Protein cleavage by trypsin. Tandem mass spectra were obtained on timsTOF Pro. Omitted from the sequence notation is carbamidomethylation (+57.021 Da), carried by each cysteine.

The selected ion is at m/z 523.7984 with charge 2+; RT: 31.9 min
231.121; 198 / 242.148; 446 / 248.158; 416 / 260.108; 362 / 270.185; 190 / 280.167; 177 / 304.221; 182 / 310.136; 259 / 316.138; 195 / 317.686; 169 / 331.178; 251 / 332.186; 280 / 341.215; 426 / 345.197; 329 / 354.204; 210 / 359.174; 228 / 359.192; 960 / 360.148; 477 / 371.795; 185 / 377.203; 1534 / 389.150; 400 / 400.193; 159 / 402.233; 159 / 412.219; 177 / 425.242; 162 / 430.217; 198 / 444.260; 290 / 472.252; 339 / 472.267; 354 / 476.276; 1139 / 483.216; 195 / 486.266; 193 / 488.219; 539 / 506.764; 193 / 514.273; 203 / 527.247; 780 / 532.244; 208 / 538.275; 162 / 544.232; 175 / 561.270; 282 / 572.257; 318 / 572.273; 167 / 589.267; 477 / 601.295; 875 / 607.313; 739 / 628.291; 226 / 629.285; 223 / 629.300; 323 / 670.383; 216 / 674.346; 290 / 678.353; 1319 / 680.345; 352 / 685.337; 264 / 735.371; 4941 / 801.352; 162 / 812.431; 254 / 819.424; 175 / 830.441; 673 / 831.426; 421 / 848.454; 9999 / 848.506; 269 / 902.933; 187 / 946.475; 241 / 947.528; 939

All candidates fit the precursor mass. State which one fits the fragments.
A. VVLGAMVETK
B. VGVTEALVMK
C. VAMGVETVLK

A fits best. Series b and y, matched ions: 9 for A, 2 for B and 2 for C.

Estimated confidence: 99%
Annotated peaks: 848.454 [y(8)], 735.371 [y(7)], 377.203 [y(3)], 678.353 [y(6)], 476.276 [y(4)], 359.192 [y(3)-H2O], 947.528 [y(9)], 607.313 [y(5)], 830.441 [y(8)-H2O], 242.148 [internal LGA], 831.426 [y(8)-NH3], 248.158 [y(2)], 260.108 [internal GAM], 359.174 [internal GAMV], 670.383 [b(7)]